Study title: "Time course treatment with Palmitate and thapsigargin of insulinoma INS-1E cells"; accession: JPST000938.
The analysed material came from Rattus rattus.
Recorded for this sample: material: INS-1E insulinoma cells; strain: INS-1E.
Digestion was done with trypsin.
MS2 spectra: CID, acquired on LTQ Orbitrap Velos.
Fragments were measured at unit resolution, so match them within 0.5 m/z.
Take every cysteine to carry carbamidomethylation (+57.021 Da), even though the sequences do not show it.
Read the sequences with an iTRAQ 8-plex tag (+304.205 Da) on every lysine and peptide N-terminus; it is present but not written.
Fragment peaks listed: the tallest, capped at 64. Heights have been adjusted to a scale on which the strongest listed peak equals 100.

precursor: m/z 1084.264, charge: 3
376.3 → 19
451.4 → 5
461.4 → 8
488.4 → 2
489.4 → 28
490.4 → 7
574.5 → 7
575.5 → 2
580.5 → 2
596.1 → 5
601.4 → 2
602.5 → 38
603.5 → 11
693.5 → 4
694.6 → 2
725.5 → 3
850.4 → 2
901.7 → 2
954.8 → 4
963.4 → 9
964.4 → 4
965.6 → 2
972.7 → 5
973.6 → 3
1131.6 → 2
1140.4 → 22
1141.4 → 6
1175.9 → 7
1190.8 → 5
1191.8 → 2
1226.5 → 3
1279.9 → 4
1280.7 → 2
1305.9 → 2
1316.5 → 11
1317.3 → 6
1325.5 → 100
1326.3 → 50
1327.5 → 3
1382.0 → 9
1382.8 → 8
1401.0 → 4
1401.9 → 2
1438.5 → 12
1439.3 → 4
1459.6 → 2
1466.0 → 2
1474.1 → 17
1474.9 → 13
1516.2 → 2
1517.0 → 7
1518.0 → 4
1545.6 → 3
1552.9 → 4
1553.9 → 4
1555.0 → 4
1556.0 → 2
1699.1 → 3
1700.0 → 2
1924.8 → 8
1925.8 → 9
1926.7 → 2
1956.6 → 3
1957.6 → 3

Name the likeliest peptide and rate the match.
ALIPTTAPQEPETYEDIIRDIEK
Confidence: 90%

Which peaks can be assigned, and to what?
376.3 is b1 | 451.4 is y1 | 461.4 is a2 | 489.4 is b2 | 490.4 is b2 M+1 | 574.5 is a3 | 580.5 is y2 | 596.1 is y7^2+ | 602.5 is b3 | 603.5 is b3 M+1 | 693.5 is y3 | 694.6 is y3 M+1 | 901.7 is b6 | 963.4 is y13^2+ | 972.7 is b7 | 1140.4 is y16^2+ | 1175.9 is y17^2+ | 1190.8 is y7 | 1191.8 is y7 M+1 | 1279.9 is b20^2+ | 1305.9 is y8 | 1316.5 is y20-H2O^2+ | 1325.5 is y20^2+ | 1382.0 is y21^2+ | 1401.0 is b22^2+ | 1438.5 is y22^2+ | 1552.9 is b12 | 1553.9 is b12 M+1 | 1699.1 is y11 | 1700.0 is y11 M+1

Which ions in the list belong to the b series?
b1, b2, b3, b6, b7, b12, b20 and b22.

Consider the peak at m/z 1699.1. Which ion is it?
m/z 1699.1 is due to y11, that is, the last 11 residues (TYEDIIRDIEK), charge 1+.

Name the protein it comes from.
Aromatic-L-amino-acid decarboxylase (Ddc, P14173, Rattus norvegicus), residues 40 to 62; the same sequence is also encoded elsewhere (other genes: 1).